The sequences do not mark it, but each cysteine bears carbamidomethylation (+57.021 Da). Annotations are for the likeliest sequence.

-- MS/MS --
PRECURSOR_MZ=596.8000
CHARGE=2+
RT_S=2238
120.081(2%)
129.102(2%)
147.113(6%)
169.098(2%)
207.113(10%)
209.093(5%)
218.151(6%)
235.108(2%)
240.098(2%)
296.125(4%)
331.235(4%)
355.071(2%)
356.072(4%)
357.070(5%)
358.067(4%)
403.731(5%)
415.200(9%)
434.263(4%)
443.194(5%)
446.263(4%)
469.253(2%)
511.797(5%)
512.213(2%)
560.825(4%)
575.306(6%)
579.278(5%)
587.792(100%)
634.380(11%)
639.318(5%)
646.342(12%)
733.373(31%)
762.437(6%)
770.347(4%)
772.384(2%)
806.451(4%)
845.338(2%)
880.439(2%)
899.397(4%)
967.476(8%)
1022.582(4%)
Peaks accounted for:
ion	m/z
imm F	120.081
y1-H2O	129.102
y1	147.113
internal SF-CO	207.113
b2-NH3	209.093
y2	218.151
internal SF	235.108
b3-NH3	296.125
y3	331.235
b4-NH3	443.194
y4	446.263
y5	575.306
prec-H2O 2+	587.792
y6	646.342
y7	733.373
b8-NH3	845.338
y8	880.439
y9	967.476
ID: QPSFSAEDIAK
Reliability: probable, 90%
Other possibilities: none
Modifications: none | Calculated mass: 1191.5772 Da | Cleavages seen: 9 of 10 | Organism: Homo sapiens | Neutral mass: 1191.585 Da

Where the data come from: Sample species: Homo sapiens. Spectra were acquired by HCD fragmentation.